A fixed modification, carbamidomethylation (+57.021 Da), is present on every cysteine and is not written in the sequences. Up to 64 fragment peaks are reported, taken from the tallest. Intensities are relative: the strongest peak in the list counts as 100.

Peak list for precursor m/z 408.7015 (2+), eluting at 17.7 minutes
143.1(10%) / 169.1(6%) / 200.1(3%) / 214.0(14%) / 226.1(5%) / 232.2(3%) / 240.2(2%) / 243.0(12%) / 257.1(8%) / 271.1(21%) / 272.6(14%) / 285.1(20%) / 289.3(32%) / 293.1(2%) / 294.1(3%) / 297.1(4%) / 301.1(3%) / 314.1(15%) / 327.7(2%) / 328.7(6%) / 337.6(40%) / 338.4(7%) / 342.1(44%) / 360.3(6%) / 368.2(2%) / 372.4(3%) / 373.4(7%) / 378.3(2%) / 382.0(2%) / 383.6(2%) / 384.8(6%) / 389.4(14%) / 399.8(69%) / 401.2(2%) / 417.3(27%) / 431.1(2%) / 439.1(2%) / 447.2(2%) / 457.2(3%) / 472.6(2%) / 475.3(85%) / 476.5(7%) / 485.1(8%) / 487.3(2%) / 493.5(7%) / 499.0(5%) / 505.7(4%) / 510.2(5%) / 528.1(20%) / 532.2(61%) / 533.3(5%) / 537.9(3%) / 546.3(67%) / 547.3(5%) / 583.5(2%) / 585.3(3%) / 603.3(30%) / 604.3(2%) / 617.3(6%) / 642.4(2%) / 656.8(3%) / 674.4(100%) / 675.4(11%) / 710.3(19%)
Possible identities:
#1 AAAADGAGGR, 0.99
Mods: none; Calculated monoisotopic mass: 815.3886 Da
Fragment annotation: 232.2 (y2 +GR), 289.3 (y3 +G), 360.3 (y4 +A), 417.3 (y5 +G), 532.2 (y6 +D), 603.3 (y7 +A), 674.4 (y8 +A), 337.6 (y8^2+), 143.1 (b2 +AA), 214.0 (b3 +A), 285.1 (b4 +A), 457.2 (b6 +DG), 528.1 (b7 +A), 271.1 (y3-H2O), 342.1 (y4-H2O), 439.1 (b6-H2O), 510.2 (b7-H2O), 257.1 (a4), 399.8 (parent-H2O^2+), 533.3 (y6 isotope), 604.3 (y7 isotope), 675.4 (y8 isotope)

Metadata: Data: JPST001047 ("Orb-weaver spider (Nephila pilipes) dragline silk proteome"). This one is from Nephila pilipes. Sample details: material: dragline silk. The digest was prepared with trypsin. The instrument was LTQ Orbitrap. The fragment scans are low resolution (about ±0.5 m/z).